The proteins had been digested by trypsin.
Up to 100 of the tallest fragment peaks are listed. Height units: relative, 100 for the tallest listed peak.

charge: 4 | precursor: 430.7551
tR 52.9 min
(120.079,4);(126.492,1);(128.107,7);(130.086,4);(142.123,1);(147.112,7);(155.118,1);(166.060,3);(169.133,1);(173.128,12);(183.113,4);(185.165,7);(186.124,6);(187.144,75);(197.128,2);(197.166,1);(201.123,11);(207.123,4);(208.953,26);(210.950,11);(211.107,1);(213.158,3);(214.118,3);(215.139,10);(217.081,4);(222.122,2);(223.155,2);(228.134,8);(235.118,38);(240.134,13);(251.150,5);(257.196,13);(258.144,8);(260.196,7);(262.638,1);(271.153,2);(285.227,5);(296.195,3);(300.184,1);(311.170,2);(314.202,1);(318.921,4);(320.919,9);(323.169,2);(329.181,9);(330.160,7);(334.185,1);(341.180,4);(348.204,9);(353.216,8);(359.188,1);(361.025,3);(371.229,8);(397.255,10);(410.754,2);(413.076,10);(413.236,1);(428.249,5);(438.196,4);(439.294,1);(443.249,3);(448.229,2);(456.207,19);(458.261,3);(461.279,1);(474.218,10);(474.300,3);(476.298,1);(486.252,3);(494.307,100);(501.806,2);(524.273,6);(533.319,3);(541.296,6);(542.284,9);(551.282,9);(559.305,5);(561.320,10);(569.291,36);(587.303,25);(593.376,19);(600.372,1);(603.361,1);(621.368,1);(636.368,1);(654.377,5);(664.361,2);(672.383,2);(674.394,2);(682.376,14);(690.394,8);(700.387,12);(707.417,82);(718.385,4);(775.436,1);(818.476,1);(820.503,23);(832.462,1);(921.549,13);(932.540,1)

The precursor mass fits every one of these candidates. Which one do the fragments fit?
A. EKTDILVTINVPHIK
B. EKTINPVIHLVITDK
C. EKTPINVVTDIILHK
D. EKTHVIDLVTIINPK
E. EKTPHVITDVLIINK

A, i.e. EKTDILVTINVPHIK.

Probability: 99%
Fragment ions: [(130.086, "y1-NH3+"), (147.112, "y1+"), (169.133, "VP-CO internal"), (173.128, "VT-CO internal"), (183.113, "VT-H2O internal"), (185.165, "LV-CO internal"), (186.124, "NV-CO internal"), (187.144, "TI-CO internal"), (197.128, "VP internal"), (201.123, "VT internal"), (207.123, "PH-CO internal"), (213.158, "LV internal"), (214.118, "NV internal"), (215.139, "TI internal"), (217.081, "TD internal"), (223.155, "HI-CO internal"), (228.134, "IN internal"), (235.118, "PH internal"), (240.134, "b2-H2O+"), (251.150, "HI internal"), (258.144, "b2+"), (260.196, "y2+"), (311.170, "NVP internal"), (329.181, "TIN internal"), (334.185, "VPH internal"), (341.180, "b3-H2O+"), (348.204, "PHI internal"), (359.188, "b3+"), (397.255, "y3+"), (410.754, "y7++"), (428.249, "VTIN internal"), (443.249, "TDIL internal"), (448.229, "NVPH internal"), (456.207, "b4-H2O+"), (458.261, "KTDI internal"), (461.279, "y8++"), (474.218, "b4+"), (476.298, "y4-H2O+"), (494.307, "y4+"), (501.806, "y9-H2O++"), (559.305, "a5+"), (569.291, "b5-H2O+"), (587.303, "b5+"), (593.376, "y5+"), (682.376, "b6-H2O+"), (690.394, "y6-NH3+"), (700.387, "b6+"), (707.417, "y6+"), (820.503, "y7+"), (921.549, "y8+")]